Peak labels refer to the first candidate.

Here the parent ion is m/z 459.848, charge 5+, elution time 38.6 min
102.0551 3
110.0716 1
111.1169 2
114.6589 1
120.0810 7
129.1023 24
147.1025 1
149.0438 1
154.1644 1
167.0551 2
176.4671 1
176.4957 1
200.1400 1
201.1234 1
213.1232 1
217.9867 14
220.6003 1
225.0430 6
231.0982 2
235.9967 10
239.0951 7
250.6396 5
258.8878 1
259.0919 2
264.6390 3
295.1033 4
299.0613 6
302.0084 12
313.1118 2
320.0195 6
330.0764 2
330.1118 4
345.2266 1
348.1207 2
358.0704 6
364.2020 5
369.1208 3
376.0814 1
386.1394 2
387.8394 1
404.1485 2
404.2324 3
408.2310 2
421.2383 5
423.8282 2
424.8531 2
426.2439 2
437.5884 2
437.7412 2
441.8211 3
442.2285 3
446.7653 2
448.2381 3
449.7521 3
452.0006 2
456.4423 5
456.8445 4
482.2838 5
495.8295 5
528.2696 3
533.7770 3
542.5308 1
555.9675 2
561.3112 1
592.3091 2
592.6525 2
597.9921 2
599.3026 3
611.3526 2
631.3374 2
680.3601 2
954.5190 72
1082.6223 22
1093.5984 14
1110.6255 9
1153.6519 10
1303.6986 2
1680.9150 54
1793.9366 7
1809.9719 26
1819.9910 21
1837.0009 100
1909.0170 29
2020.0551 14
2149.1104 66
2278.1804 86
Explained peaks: 102.0551 = imm. E; 110.0716 = imm. H; 120.0810 = imm. F; 200.1400 = internal-AK; 231.0982 = internal-EE-CO; 259.0919 = internal-EE; 404.2324 = y_8^2+; 408.2310 = y_4-H2O; 426.2439 = y_4; 456.4423 = precursor-NH3^5+; 528.2696 = internal-FRSH; 680.3601 = y_13-H2O^2+; 954.5190 = y_9; 1082.6223 = y_10; 1153.6519 = y_11; 1680.9150 = y_15; 1809.9719 = y_16; 1909.0170 = y_17; 2020.0551 = y_18-H2O; 2149.1104 = y_19-H2O
Possible peptides:
  KEEVEFRSHAKFAGPRPRGP (confidence 0.90)
Mods: none
Chemical formula: C102H159N33O28
Bonds covered: 8 of 19
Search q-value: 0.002
Source protein: Gastric inhibitory polypeptide (Gip, P48756)
Residues: 23-42
Organism: Mus musculus
Stretches of unproven order: K1-E3, F6-H9, A13-R16, P17-P20

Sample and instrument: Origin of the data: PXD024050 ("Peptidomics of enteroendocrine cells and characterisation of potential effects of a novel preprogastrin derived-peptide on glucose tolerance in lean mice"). The analysed material came from Mus musculus. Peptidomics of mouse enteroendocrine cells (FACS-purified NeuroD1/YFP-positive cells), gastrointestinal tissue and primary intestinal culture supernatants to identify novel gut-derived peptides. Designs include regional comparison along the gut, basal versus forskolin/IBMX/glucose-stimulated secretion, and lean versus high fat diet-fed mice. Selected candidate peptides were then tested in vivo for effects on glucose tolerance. Proteolytic digestion was not part of the sample preparation. Recorded on Q Exactive.